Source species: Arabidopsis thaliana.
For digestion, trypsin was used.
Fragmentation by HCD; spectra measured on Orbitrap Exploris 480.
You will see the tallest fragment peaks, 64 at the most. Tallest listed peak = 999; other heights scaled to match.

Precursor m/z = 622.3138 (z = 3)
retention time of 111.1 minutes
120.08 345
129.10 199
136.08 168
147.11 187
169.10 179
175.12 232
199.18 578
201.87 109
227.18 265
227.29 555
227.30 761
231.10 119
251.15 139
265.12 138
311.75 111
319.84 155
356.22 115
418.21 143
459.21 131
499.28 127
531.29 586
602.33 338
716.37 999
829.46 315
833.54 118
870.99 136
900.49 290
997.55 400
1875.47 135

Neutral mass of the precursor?
Take the m/z, subtract 1.00728, multiply what remains by 3, and you get 1863.920 Da.

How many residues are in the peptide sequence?
It has 16 residues.

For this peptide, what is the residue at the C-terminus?
R, arginine.

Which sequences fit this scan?
LIEYC(mmts)LSPAINALQDR (very high, 99%)

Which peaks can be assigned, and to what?
imm(Y) at 136.08, internal PA at 169.10, y1 at 175.12, a2 at 199.18, b2 at 227.18, b3 at 356.22, y3 at 418.21, y9(2+) at 499.28, y4 at 531.29, y5 at 602.33, y6 at 716.37, y7 at 829.46, y8 at 900.49, y9 at 997.55

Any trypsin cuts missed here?
No, none.

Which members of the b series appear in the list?
b2 and b3.

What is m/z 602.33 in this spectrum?
The ion y5 accounts for m/z 602.33: the last 5 residues (ALQDR), charge 1+.